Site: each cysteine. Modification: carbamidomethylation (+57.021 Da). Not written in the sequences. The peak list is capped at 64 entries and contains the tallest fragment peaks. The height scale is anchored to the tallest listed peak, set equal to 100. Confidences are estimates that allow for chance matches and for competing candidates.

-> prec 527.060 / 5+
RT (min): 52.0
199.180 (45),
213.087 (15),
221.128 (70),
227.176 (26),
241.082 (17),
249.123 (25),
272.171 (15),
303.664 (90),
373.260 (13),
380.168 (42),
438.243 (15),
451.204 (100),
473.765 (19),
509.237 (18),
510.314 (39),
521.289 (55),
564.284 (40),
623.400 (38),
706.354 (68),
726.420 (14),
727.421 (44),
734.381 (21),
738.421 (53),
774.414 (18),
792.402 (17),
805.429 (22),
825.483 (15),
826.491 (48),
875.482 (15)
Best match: HQNAIEEINKEYTDAHDIHVVR (0.90)
Modifications: none
Calculated mass: 2630.2837 Da
Intensity explained: 37%
Bond coverage: 9 of 21
Species: Streptococcus mutans
Measured neutral mass: 2630.264 Da
Residues whose order the peaks leave open: H1-N3, E6-D14, V20-R22
Fragment matches:
373.260 → y3
380.168 → b3
438.243 → y7^2+
451.204 → b4
473.765 → y8^2+
510.314 → y4
564.284 → b5
623.400 → y5
738.421 → y6
875.482 → y7

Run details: The biological material was derived from Streptococcus mutans serotype C. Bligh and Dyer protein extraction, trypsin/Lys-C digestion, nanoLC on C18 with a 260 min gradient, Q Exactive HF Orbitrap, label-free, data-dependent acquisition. Conditions of this sample: material: cytoplasmic membrane; medium: Terleckyj defined medium; genotype: wild type. Peptides were produced with trypsin as the protease. The spectra were recorded on Q Exactive HF.